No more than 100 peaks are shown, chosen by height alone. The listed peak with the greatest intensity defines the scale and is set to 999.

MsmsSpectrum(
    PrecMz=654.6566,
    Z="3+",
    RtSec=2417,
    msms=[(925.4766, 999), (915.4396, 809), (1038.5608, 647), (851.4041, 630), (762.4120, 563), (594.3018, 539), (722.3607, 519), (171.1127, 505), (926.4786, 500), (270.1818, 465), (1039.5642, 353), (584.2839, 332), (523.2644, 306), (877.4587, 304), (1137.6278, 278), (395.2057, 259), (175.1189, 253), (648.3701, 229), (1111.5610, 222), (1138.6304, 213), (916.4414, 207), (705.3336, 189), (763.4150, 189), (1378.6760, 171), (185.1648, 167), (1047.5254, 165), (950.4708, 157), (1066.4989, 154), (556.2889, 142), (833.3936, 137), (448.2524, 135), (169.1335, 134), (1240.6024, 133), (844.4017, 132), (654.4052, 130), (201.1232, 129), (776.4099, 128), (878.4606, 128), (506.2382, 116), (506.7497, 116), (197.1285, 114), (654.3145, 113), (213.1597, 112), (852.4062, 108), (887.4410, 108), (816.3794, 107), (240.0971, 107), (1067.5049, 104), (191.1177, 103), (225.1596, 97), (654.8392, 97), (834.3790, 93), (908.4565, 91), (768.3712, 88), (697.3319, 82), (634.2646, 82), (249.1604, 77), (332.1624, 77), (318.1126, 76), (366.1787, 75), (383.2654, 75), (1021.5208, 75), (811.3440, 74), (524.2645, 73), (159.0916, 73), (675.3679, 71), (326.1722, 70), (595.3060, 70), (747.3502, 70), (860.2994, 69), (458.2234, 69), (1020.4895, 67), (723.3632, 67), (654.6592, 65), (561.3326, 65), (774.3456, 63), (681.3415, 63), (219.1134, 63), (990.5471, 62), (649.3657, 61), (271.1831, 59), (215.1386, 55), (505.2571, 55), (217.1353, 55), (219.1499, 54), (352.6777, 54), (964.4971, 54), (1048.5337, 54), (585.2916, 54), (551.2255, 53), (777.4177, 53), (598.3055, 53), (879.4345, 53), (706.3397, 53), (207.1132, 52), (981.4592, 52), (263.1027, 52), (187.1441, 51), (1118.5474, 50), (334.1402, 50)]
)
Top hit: FAN[Deamidated]IHPYAPVEQAQGYR, 98%
Modified residues: deamidation on N3 | Formula: C90H128N24O26 | Monoisotopic mass: 1960.9432 Da | Matched intensity: 44% | Residues the ladder does not order: F1-A2, I4-H5, G15-Y16
Assigned peaks:
- y(1), 175.12
- y(3), 395.21
- y(4), 523.26
- y(5), 594.30
- y(6), 722.36
- y(7), 851.40
- y(8), 950.47
- y(9), 1047.53
- y(12), 1378.68
- b(2), 219.11
- b(3), 334.14
- b(5), 584.28
- b(6), 681.34
- b(7), 844.40
- b(8), 915.44
- b(8)(2+), 458.22
- b(9)(2+), 506.75
- b(10), 1111.56
- b(10)(2+), 556.29
- b(11), 1240.60
- y(4)-18, 505.26
- y(4)-17, 506.24
- y(6)-17, 705.33
- y(7)-18, 833.39
- y(7)-17, 834.38
- a(2), 191.12
- a(8), 887.44
- precursor(3+), 654.66
- int PV-28, 169.13
- int PV, 197.13
- int PVE, 326.17
- int PYA, 332.16
- int N[Deamidated]IH, 366.18
- y(4) isotope, 524.26
- b(5) isotope, 585.29
- y(5) isotope, 595.31
- y(6)-17 isotope, 706.34
- y(6) isotope, 723.36
- y(7) isotope, 852.41
- b(8) isotope, 916.44
- y(9) isotope, 1048.53

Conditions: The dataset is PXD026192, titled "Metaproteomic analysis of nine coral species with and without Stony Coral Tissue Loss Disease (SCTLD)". Enzyme: trypsin. Source instrument: Orbitrap Fusion Lumos.